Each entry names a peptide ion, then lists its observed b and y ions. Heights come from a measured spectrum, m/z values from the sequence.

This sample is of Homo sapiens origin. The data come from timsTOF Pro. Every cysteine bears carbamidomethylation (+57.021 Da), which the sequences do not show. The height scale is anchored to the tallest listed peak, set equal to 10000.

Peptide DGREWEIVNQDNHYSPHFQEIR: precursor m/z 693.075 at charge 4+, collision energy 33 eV
288.20  6934 (y2); 322.64  3818 (b5^2); 329.16  2419 (b3); 346.69  3926 (y5^2); 387.16  7363 (b6^2); 415.22  10000 (y6^2)
417.25  1666 (y3); 443.71  2581 (b7^2); 463.75  4517 (y7^2); 507.26  4248 (y8^2); 545.30  3818 (y4); 550.26  3440 (b9^2)
588.79  3171 (y9^2); 644.28  7637 (b5); 657.32  7148 (y10^2); 671.80  4248 (b11^2); 692.37  7744 (y5); 714.34  3118 (y11^2)
771.86  4517 (y12^2); 773.32  7905 (b6); 797.36  3064 (b13^2); 829.43  2795 (y6); 835.89  7148 (y13^2); 878.89  1827 (b14^2)
886.41  7744 (b7); 892.91  9624 (y14^2); 922.40  3333 (b15^2); 926.48  4194 (y7); 942.44  4570 (y15^2); 970.93  2795 (b16^2)
985.47  4678 (b8); 998.98  2527 (y16^2); 1013.52  5000 (y8); 1039.46  1290 (b17^2); 1063.51  753 (y17^2); 1099.52  1129 (b9)
1176.58  4248 (y9); 1227.58  2258 (b10); 1342.60  1129 (b11); 1456.65  1882 (b12)

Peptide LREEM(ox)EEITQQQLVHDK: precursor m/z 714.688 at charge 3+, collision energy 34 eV
399.20  7720 (y3); 399.24  4736 (b3); 402.68  2545 (b6^2); 434.24  6053 (y7^2); 467.20  7894 (b7^2); 498.27  7106 (y4)
523.74  4386 (b8^2); 528.28  5090 (b4); 548.79  5614 (y9^2); 574.27  8073 (b9^2); 611.35  5090 (y5); 638.30  7106 (b10^2)
669.85  2984 (y11^2); 675.31  3333 (b5); 734.38  3947 (y12^2); 739.41  10000 (y6); 766.36  3333 (b12^2); 804.36  4650 (b6)
822.90  6667 (b13^2); 867.47  6228 (y7); 933.40  4915 (b7); 940.96  965 (b15^2); 995.53  4211 (y8); 1046.48  3246 (b8)
1096.57  4037 (y9); 1147.53  2018 (b9); 1209.66  3685 (y10); 1275.59  3071 (b10); 1403.65  965 (b11); 1531.71  878 (b12)

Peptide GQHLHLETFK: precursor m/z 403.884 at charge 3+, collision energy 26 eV
294.18  1613 (y2); 323.15  3872 (b3); 387.71  5000 (y6^2); 395.23  8389 (y3); 408.21  3708 (b7^2); 436.23  8550 (b4)
444.25  8872 (y7^2); 512.78  10000 (y8^2); 524.27  4194 (y4); 637.36  5322 (y5); 774.41  6694 (y6)

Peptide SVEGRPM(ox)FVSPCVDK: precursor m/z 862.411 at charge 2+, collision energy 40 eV
361.21  2717 (y3); 529.27  2815 (b5); 618.29  6602 (y5); 705.32  5630 (y6); 804.39  3203 (y7); 951.46  3787 (y8)
1019.50  10000 (b9); 1106.53  4563 (b10); 1195.55  971 (y10)

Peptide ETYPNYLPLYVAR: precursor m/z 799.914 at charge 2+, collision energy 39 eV
246.16  1183 (y2); 345.22  1747 (y3); 394.16  1210 (b3); 508.29  1183 (y4); 605.26  1398 (b5); 621.37  1693 (y5)
718.42  10000 (y6); 768.32  2285 (b6); 831.51  3601 (y7); 881.40  1022 (b7); 994.57  2769 (y8); 1108.61  2446 (y9)
1205.67  2473 (y10); 1368.73  1075 (y11)

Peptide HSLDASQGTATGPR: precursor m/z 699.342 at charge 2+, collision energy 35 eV
225.10  6758 (b2); 329.19  7119 (y3); 524.25  2343 (b5); 611.28  3154 (b6); 659.35  10000 (y7); 739.34  3694 (b7)
787.41  3965 (y8); 874.44  991 (y9); 945.47  6484 (y10); 968.44  4504 (b10); 1060.50  2162 (y11); 1069.49  991 (b11)
1260.62  4414 (y13)

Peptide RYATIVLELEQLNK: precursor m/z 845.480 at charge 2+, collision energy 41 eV
261.16  10000 (y2); 374.24  3423 (y3); 502.30  5854 (y4); 605.34  8647 (b5); 631.34  2343 (y5); 704.41  6309 (b6)
744.43  3333 (y6); 817.49  6665 (b7); 873.47  5767 (y7); 946.54  3694 (b8); 1059.62  7837 (b9); 1188.66  2072 (b10)
1316.72  3333 (b11)

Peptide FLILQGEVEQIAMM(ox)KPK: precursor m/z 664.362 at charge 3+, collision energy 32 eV
244.17  10000 (y2); 261.16  6177 (b2); 372.26  1311 (y3); 374.24  6992 (b3); 487.33  820 (b4); 650.34  2186 (y5)
688.85  2896 (y12^2); 721.37  3169 (y6); 752.88  3770 (y13^2); 809.42  5791 (y14^2); 834.46  2842 (y7); 865.96  3496 (y15^2)
874.46  3716 (b15^2); 900.52  2622 (b8); 1091.56  1202 (y9); 1190.63  1858 (y10); 1319.67  3389 (y11)

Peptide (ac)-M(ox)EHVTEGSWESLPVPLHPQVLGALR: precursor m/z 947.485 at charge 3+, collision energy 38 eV
278.12  4084 (b4^2); 456.15  3477 (b3); 495.80  6035 (y9^2); 529.35  3232 (y5); 555.22  1219 (b4); 558.23  3840 (b9^2)
600.86  10000 (y11^2); 622.75  3779 (b10^2); 628.41  3171 (y6); 656.27  1525 (b5); 666.26  4268 (b11^2); 698.92  2988 (y13^2)
755.47  732 (y14^2); 771.33  2988 (b13^2); 785.31  1281 (b6); 798.98  732 (y15^2); 842.33  1830 (b7); 853.53  2927 (y8)
929.37  2683 (b8); 990.58  1586 (y9); 994.46  2561 (b17^2); 1000.06  1586 (y18^2); 1028.57  3962 (y19^2); 1093.09  5181 (y20^2)
1103.67  1586 (y10); 1115.45  2500 (b9); 1143.62  2866 (y21^2); 1193.15  3779 (y22^2); 1200.72  2866 (y11); 1244.49  3293 (b10)

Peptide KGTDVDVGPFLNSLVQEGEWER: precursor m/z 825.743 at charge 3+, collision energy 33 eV
304.16  3464 (y2); 386.70  6221 (b8^2); 467.21  4802 (y7^2); 490.24  787 (y3); 508.76  5591 (b10^2); 516.74  10000 (y8^2)
665.84  4961 (b13^2); 676.30  4883 (y5); 715.36  5435 (b7); 722.38  4331 (b14^2); 730.36  3149 (y12^2); 772.38  3386 (b8)
805.35  4094 (y6); 835.94  3386 (b16^2); 869.44  2284 (b9); 930.47  3542 (y16^2); 933.41  1969 (y7); 1032.47  1812 (y8)
1086.53  1024 (b20^2); 1145.55  2913 (y20^2); 1330.66  787 (b13); 1346.63  3542 (y11)

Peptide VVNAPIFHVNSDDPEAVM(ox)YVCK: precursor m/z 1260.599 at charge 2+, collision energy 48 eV
307.14  7397 (y2); 313.19  4688 (b3); 406.21  10000 (y3); 716.31  4792 (y5); 977.56  3020 (b9); 1112.51  2500 (y9)
1293.66  4375 (b12); 1408.69  4688 (b13); 1429.60  1146 (y12)